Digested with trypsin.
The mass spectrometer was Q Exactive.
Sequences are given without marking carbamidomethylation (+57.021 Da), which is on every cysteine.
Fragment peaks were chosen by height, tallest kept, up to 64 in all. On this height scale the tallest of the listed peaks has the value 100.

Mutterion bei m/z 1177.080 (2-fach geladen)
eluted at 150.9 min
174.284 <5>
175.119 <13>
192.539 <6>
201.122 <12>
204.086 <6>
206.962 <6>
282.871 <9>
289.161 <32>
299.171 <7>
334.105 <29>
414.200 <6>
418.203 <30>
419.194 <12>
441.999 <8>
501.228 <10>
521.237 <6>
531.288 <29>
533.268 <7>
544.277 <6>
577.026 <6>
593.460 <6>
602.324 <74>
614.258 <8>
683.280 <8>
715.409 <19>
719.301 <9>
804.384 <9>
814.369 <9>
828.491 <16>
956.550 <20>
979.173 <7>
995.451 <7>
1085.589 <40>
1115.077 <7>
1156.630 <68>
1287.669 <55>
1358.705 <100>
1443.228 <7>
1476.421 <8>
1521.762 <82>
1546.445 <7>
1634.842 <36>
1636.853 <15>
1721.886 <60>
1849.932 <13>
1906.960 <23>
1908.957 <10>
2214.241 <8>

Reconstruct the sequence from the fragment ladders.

Converting the precursor at m/z 1177.080 (2+) to neutral mass gives 2352.145 Da.

y series from the C-terminal end, starting value H2O + H+ (19.018):
y1 175.119: +156.101 = R
y2 289.161: +114.042 = N
y3 418.203: +129.042 = E
y4 531.288: +113.085 = L/I
y5 602.324: +71.036 = A
y6 715.409: +113.085 = L/I
y7 828.491: +113.082 = L/I
y8 956.550: +128.059 = Q
y9 1085.589: +129.039 = E
y10 1156.630: +71.041 = A
y11 1287.669: +131.039 = M
y12 1358.705: +71.036 = A
y13 1521.762: +163.057 = Y
y14 1634.842: +113.080 = L/I
y15 1721.886: +87.044 = S
y16 1849.932: +128.046 = Q
y17 1906.960: +57.028 = G
Intact peptide (MH+) less the final y ion: 446.19 = a gap, left open

The b ladder begins at 1.007 (a proton) and is read from the N-terminus:
b 334.105: +333.098 = a gap that could be M(+15.99) + W
b 719.301: +385.196 = a gap, left open
b 995.451: +276.150 = a gap that could be L/I + Y

Given the precursor mass, the b ion at 334.105 and the y ion at 1906.960 break bonds that are 113.09 apart: L/I

The steps fix [333.098]LGQSLYAMAEQLLALENR, where a mass stands for residues that they leave open. L stands for leucine or isoleucine, which have the same mass.

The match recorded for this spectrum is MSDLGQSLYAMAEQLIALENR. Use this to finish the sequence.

333.098 = MSD (calculated 333.099)
Calculated mass 2352.145 Da; observed 2352.145 Da.

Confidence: 99%
Peaks accounted for:
| m/z | ion |
|---|---|
| 175.119 | y1 |
| 289.161 | y2 |
| 418.203 | y3 |
| 531.288 | y4 |
| 602.324 | y5 |
| 715.409 | y6 |
| 828.491 | y7 |
| 956.550 | y8 |
| 1085.589 | y9 |
| 1156.630 | y10 |
| 1287.669 | y11 |
| 1358.705 | y12 |
| 1521.762 | y13 |
| 1634.842 | y14 |
| 1721.886 | y15 |
| 1849.932 | y16 |
| 1906.960 | y17 |
| 334.105 | b3 |
| 719.301 | b7 |
| 995.451 | b9 |
| 614.258 | b6-H2O |
| 814.369 | b8-H2O |
| 201.122 | internal-SL |
| 299.171 | internal-LGQ |
| 414.200 | internal-DLGQ |